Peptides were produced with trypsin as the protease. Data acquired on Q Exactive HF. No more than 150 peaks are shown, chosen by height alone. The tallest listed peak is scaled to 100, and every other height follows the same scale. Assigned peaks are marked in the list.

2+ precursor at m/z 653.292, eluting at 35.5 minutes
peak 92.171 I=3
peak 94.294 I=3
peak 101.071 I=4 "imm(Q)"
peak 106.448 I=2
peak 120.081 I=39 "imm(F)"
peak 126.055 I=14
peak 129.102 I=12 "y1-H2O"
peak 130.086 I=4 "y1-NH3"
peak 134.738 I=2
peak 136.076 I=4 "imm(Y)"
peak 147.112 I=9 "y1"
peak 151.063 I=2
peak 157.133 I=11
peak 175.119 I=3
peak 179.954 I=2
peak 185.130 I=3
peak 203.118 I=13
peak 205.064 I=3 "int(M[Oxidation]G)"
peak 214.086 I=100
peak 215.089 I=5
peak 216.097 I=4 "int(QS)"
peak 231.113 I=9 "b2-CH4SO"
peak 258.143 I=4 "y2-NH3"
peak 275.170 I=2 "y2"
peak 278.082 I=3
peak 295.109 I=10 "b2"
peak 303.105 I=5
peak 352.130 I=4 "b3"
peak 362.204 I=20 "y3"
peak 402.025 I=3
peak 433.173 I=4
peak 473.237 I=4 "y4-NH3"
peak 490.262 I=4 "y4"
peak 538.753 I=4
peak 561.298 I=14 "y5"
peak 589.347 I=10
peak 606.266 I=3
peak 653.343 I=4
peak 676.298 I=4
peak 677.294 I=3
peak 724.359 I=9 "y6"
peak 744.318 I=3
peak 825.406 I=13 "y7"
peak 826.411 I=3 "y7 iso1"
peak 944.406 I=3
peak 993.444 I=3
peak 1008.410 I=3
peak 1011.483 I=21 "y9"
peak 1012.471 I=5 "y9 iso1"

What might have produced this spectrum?
FM[Oxidation]GETYAQSQK
How sure: 99%

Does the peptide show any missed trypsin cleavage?
The peptide contains none.

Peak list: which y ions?
y1, y2, y3, y4, y5, y6, y7 and y9.